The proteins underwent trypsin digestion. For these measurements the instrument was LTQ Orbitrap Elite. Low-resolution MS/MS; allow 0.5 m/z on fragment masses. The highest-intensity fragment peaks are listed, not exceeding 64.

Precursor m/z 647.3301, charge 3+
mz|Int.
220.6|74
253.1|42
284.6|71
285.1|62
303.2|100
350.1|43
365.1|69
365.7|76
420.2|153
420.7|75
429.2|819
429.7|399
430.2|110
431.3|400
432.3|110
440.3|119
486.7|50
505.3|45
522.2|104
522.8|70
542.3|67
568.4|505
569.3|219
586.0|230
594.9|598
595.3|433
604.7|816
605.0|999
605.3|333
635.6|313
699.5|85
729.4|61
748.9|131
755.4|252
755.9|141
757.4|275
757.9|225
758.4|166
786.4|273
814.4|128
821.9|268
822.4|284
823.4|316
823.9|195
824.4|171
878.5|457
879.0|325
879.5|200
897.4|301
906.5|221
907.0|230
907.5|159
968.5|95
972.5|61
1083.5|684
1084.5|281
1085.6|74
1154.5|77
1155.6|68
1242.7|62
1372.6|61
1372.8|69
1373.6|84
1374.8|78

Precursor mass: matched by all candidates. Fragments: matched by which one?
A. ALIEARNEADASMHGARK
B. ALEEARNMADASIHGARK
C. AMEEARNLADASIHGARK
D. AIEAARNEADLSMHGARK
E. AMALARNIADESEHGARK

Candidate A: ALIEARNEADASMHGARK.

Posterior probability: 99%
Fragment matches:
* 284.6 = y5(2+)
* 303.2 = y2
* 350.1 = y6(2+)
* 429.2 = y8(2+)
* 431.3 = y4
* 432.3 = y4 isotope
* 486.7 = y9(2+)
* 505.3 = y14(3+)
* 522.2 = y10(2+)
* 542.3 = b10(2+)
* 568.4 = y5
* 569.3 = y5 isotope
* 586.0 = y16(3+)
* 699.5 = y6
* 755.4 = b14(2+)
* 757.4 = y14(2+)
* 786.4 = y7
* 821.9 = y15(2+)
* 878.5 = y16(2+)
* 897.4 = b8 or b17(2+)
* 968.5 = b9
* 972.5 = y9
* 1083.5 = b10
* 1084.5 = b10 isotope
* 1154.5 = b11
* 1155.6 = b11 isotope
* 1372.8 = b13